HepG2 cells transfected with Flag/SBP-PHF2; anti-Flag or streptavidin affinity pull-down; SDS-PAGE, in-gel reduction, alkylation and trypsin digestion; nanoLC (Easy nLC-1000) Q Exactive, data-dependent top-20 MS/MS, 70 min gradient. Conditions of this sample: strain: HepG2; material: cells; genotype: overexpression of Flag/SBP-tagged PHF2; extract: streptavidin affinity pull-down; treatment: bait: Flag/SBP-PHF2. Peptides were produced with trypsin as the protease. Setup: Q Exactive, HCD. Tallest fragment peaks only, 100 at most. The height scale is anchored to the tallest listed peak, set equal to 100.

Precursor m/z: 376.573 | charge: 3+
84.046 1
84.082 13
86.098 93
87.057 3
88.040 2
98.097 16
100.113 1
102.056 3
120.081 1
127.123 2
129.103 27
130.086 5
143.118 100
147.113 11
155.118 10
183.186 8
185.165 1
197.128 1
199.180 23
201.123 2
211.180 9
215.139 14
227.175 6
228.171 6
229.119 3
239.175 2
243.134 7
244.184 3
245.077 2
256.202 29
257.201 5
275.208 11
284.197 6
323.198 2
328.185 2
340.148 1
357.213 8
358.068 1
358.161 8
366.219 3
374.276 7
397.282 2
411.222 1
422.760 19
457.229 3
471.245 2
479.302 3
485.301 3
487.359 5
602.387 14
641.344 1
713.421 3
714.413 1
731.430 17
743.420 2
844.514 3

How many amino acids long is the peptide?
Its length is 9 residues.

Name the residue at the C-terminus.
Residue: lysine (K).

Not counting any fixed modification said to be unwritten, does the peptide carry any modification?
Yes. The peptide carries the following: carbamidomethylation on the N-terminus.

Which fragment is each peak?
{"84.046": "imm. E-H2O", "84.082": "imm. K-NH3", "86.098": "imm. L/I", "88.040": "imm. D", "102.056": "imm. E", "129.103": "y1-H2O", "130.086": "y1-NH3", "143.118": "a1", "147.113": "y1", "199.180": "internal LL-CO", "201.123": "internal DL-CO", "215.139": "internal LE-CO", "227.175": "internal LL", "228.171": "internal VK", "229.119": "internal DL", "243.134": "internal LE", "244.184": "y4²⁺", "245.077": "internal ED", "256.202": "a2", "275.208": "y2", "284.197": "b2", "328.185": "internal DLV", "340.148": "internal LED-H2O", "357.213": "y6-H2O²⁺", "358.161": "internal LED", "366.219": "y6²⁺", "374.276": "y3", "397.282": "b3", "422.760": "y7²⁺", "457.229": "internal EDLV", "471.245": "internal LLED", "479.302": "y8²⁺", "487.359": "y4", "602.387": "y5", "641.344": "b5", "713.421": "y6-H2O", "731.430": "y6", "844.514": "y7"}

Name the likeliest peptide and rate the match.
[Carbamidomethyl]-LLLEDLVKK
How sure: probable